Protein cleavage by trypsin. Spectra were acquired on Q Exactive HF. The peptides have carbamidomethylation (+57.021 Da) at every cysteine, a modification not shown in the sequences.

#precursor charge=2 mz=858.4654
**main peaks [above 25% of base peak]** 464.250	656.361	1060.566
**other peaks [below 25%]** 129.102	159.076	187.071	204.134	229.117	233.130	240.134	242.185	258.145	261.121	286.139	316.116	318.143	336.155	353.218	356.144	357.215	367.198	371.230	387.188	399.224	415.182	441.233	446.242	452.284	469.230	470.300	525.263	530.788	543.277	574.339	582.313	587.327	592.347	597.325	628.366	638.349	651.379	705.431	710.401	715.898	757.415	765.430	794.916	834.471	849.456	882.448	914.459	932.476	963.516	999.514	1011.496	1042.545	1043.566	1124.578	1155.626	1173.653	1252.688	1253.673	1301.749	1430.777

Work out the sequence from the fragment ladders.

Precursor (2+) at m/z 858.4654: neutral mass 1714.916 Da.

Beginning at water plus a proton (19.018), read the y ions from the C-terminus:
y2 204.134: +185.116 = perhaps G + K (order unknown)
y3 367.198: +163.064 = Y
y4 464.250: +97.052 = P
y5 592.347: +128.097 = K
y6 705.431: +113.084 = L/I
y7 834.471: +129.040 = E
y8 963.516: +129.045 = E
y9 1060.566: +97.050 = P
y10 1173.653: +113.087 = L/I
y11 1301.749: +128.096 = K
y12 1430.777: +129.028 = E
Intact peptide (MH+) less the final y ion: 285.15 = perhaps E + R, or V + W (order unknown)

b ladder, starting at 1.007 for a proton, read from the N-terminus:
b 187.071: +186.064 = perhaps W, or A + D, or E + G (order unknown)
b 286.139: +99.068 = V
b 415.182: +129.043 = E
b 543.277: +128.095 = K
b 656.361: +113.084 = L/I
b 882.448: +226.087 = perhaps E + P (order unknown)
b 1011.496: +129.048 = E
b 1124.578: +113.082 = L/I
b 1252.688: +128.110 = K

What the steps support is <gap 186.064>VEKLPEELKPY<gap 185.116>; they leave the rest open. Leu and Ile weigh the same, so both are written L.

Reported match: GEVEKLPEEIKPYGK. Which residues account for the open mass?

GE accounts for the 186.064 gap (calc. 186.064).
GK accounts for the 185.116 gap (calc. 185.116).
The whole peptide comes to 1714.914 Da, against 1714.916 measured.

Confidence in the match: very strong
Explained peaks:
129.102  y1-18
159.076  a2
187.071  b2
204.134  y2
229.117  int(EV)
233.130  int(PY-28)
242.185  int(KL)
258.145  a3
261.121  int(PY)
286.139  b3
318.143  int(PYG)
353.218  int(EKL-18)
356.144  int(PEE)
357.215  int(VEK)
367.198  y3
371.230  int(EKL)
387.188  a4
415.182  b4
446.242  y4-18
464.250  y4
469.230  int(LPEE)
470.300  int(VEKL)
525.263  b5-18
530.788  y9(2+)
543.277  b5
587.327  y10(2+)
592.347  y5
597.325  int(PEEIK)
628.366  a6
638.349  b6-18
651.379  y11(2+)
656.361  b6
705.431  y6
715.898  y12(2+)
765.430  y13(2+)
834.471  y7
849.456  precursor-18(2+)
882.448  b8
963.516  y8
1011.496  b9
1042.545  y9-18
1060.566  y9
1124.578  b10
1155.626  y10-18
1173.653  y10
1252.688  b11
1301.749  y11
1430.777  y12